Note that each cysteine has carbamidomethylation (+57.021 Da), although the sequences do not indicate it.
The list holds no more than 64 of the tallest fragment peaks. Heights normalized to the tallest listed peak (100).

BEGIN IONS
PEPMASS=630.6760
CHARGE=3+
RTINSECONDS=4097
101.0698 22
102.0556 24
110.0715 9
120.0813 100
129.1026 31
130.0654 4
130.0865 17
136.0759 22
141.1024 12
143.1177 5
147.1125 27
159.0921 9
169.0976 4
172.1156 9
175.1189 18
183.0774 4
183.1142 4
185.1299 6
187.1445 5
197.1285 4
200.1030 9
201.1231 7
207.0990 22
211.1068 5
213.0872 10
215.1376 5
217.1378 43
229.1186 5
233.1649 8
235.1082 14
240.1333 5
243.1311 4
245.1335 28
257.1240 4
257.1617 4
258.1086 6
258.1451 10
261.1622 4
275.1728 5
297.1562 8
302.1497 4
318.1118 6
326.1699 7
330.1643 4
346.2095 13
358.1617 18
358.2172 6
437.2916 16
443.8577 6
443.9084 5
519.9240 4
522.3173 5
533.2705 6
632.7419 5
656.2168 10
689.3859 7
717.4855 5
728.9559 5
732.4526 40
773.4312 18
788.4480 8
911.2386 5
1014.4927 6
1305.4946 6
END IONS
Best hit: MLIFTAPAQEVETLAQK
Estimated confidence: strong, 90%
Modifications: none
Formula: C85H140N20O26S
Precursor error: +4.9 ppm
Explained intensity: 50%
Measured neutral mass: 1889.006 Da
Peaks accounted for: y1 +K = 147.1125, y2 +Q = 275.1728, y3 +A = 346.2095, y6 +ETL = 689.3859, y7 +V = 788.4480, b2 +ML = 245.1335, b3 +I = 358.2172, y1-H2O = 129.1026, y1-NH3 = 130.0865, y2-H2O = 257.1617, y2-NH3 = 258.1451, a2 = 217.1378, int APA = 240.1333, int PAQ = 297.1562, int VET = 330.1643, int EVE = 358.1617, imm. Q = 101.0698, imm. E = 102.0556, imm. F = 120.0813

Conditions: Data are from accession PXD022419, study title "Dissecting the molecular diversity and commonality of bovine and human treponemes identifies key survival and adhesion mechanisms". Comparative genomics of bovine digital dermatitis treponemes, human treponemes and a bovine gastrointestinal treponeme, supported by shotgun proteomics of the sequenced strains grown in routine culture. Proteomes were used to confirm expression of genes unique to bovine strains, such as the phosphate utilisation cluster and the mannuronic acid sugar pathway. Conditions of this sample: material: cell pellet. The protease here was trypsin. The mass spectrometer was Q Exactive.